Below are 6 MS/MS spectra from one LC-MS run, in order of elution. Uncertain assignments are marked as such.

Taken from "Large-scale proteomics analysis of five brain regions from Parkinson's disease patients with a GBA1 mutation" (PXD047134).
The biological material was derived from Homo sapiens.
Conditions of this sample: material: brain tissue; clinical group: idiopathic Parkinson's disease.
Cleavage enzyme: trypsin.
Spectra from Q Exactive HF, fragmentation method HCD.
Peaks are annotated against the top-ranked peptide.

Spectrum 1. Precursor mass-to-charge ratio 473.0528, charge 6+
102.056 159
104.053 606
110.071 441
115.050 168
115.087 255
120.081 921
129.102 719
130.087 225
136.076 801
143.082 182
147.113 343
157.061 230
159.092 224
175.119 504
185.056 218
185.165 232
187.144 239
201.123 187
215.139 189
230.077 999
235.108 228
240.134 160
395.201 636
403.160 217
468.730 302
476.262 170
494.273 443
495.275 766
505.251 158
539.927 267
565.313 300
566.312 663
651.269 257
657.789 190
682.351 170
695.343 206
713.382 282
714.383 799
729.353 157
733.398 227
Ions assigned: 147.113 (y1), 505.251 (y9++), 695.343 (y12++), 539.927 (y14+++), 129.102 (y1-H2O), 130.087 (y1-NH3), 651.269 (b6-H2O), 102.056 (a1), 104.053 (imm(M)), 110.071 (imm(H)), 120.081 (imm(F))
Peptide matches: {"ESVHESIDTMSPMHKN[+0.9840]GDKEFQTGK": "about even"}
Measured neutral mass: 2832.273 Da

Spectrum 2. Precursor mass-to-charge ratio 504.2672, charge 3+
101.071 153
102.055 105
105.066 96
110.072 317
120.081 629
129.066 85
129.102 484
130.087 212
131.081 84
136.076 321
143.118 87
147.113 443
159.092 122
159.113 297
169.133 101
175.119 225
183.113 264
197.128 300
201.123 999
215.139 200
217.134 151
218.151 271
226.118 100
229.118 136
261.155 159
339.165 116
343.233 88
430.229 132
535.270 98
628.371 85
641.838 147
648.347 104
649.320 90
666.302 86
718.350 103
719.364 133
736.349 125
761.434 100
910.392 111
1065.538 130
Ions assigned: 147.113 (y1), 218.151 (y2), 430.229 (y4), 641.838 (y12++), 229.118 (b2), 129.102 (y1-H2O), 130.087 (y1-NH3), 201.123 (a2)
Peptide matches: {"DLDINRPGTVPN[+0.9840]AK": "highly likely"}
PTMs: deamidation on N12
Intensity explained: 35%
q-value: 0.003
Measured neutral mass: 1509.780 Da
Order not shown by the fragments: D1-L2, D3-V10, P11-N12

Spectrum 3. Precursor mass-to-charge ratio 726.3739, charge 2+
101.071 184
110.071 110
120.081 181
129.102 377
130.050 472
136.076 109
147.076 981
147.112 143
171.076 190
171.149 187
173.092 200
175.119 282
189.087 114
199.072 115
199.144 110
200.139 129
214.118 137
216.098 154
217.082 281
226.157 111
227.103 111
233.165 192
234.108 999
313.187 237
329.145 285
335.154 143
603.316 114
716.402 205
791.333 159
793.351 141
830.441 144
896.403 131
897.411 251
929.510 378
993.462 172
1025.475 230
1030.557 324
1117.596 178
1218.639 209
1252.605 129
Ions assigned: 147.076 (y1), 234.108 (y2), 335.154 (y3), 226.157 (b2), 603.316 (b5), 716.402 (b6), 830.441 (b8), 929.510 (b9), 1030.557 (b10), 1117.596 (b11), 1218.639 (b12), 130.050 (y1-NH3), 216.098 (y2-H2O), 217.082 (y2-NH3), 171.076 (int TS-H2O), 189.087 (int TS), 214.118 (int GGV), 101.071 (imm(Q)), 120.081 (imm(F))
Peptide matches: {"KPTEFIGGVTSTSQ": "almost certain"}
PTMs: none
Intensity explained: 59%
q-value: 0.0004
Measured neutral mass: 1450.733 Da
Order not shown by the fragments: K1-P2, T3-F5

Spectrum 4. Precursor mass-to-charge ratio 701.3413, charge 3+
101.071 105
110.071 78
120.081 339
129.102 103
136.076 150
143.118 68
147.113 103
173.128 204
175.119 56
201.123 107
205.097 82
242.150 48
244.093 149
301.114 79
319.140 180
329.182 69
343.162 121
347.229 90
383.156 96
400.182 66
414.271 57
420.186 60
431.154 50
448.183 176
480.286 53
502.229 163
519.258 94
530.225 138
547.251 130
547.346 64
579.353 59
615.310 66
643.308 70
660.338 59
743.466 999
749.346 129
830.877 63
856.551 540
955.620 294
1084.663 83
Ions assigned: 147.113 (y1), 347.229 (y3), 643.308 (y11++), 749.346 (y13++), 830.877 (y14++), 201.123 (b2), 329.182 (b3), 129.102 (y1-H2O), 173.128 (a2), 101.071 (imm(Q)), 110.071 (imm(H)), 120.081 (imm(F)), 136.076 (imm(Y))
Peptide matches: {"SLQIYPDESHYFTSSSLK": "highly likely"}
PTMs: none
Intensity explained: 29%
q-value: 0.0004
Measured neutral mass: 2101.002 Da
Order not shown by the fragments: S1-L2, P6-D7, E8-S15, S16-L17

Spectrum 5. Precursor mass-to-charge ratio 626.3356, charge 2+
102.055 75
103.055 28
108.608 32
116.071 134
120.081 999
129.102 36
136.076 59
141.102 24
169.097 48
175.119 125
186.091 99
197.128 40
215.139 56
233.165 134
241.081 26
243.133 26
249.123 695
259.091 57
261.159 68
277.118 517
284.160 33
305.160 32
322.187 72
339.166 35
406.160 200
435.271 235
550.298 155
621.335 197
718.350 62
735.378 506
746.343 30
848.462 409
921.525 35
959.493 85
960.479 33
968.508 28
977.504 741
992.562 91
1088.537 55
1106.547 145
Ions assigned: nothing assigned
Peptide matches: no confident match
Measured neutral mass: 1250.657 Da

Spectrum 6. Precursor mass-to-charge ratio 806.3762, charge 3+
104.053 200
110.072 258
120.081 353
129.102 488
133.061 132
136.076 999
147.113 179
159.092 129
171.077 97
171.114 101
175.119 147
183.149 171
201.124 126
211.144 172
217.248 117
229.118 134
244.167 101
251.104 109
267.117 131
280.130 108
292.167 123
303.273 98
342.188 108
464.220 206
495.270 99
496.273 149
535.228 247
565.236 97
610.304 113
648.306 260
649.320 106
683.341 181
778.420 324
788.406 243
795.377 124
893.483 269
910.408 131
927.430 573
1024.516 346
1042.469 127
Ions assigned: 133.061 (y1), 280.130 (y2), 927.430 (y8), 464.220 (y8++), 1042.469 (y9), 292.167 (b2), 683.341 (b5), 893.483 (b7), 1024.516 (b8), 910.408 (y8-NH3), 183.149 (int PI-CO), 201.124 (int VE-CO), 211.144 (int PI), 229.118 (int VE), 251.104 (int YS), 342.188 (int PIM), 535.228 (int PENGH), 648.306 (int PENGHI), 104.053 (imm(M)), 110.072 (imm(H)), 120.081 (imm(F)), 136.076 (imm(Y))
Peptide matches: {"YKVEYPIMYSTDPENGHIFN": "highly likely"}
PTMs: none
Intensity explained: 65%
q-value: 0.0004
Measured neutral mass: 2416.107 Da
Order not shown by the fragments: Y1-K2, V3-Y5, P6-I7, Y9-T11, P13-I18